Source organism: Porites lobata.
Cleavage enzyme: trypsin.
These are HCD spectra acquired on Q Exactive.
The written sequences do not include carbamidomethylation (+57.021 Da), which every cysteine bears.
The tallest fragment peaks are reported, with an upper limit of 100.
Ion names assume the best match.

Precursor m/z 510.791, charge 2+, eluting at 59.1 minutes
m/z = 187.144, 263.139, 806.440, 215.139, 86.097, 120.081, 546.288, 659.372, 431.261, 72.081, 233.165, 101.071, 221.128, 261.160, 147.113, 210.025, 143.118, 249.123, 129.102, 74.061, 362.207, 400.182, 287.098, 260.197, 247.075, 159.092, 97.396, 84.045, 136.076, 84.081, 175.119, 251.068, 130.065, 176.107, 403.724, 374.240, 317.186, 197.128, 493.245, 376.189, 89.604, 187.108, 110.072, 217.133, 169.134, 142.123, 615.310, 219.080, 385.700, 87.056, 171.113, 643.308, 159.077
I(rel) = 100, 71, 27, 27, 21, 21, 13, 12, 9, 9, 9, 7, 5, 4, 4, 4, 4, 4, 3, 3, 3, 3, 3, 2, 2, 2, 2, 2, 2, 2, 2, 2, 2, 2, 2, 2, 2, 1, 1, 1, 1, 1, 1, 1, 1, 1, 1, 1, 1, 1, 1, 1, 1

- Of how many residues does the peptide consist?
  Number of residues: 9.

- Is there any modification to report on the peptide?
  No reportable modification.

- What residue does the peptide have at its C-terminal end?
  Lysine [K].

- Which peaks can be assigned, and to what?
  m/z 147.113: y1 +K
m/z 260.197: y2 +L
m/z 374.240: y3 +N
m/z 431.261: y4 +G
m/z 546.288: y5 +D
m/z 659.372: y6 +L
m/z 806.440: y7 +F
m/z 403.724: y7^2+
m/z 215.139: b2 +TL
m/z 362.207: b3 +F
m/z 129.102: y1-H2O
m/z 197.128: b2-H2O
m/z 74.061: a1
m/z 187.144: a2
m/z 233.165: internal LF-CO
m/z 261.160: internal LF
m/z 287.098: internal DGN
m/z 376.189: internal FLD
m/z 400.182: internal LDGN
m/z 84.081: immonium K-NH3
m/z 86.097: immonium L/I
m/z 87.056: immonium N
m/z 120.081: immonium F

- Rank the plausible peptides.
  TLFLDGNLK
Confidence: confident, 99%

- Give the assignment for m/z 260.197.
  m/z 260.197 is y2: the last 2 residues (LK), charge 1+.

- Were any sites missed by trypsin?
  Count: 0.

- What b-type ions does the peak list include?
  b2 and b3.

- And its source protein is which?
  Alpha-glucosidase (PLOB_00004535, A0ABN8N9R5), residues 41 to 49.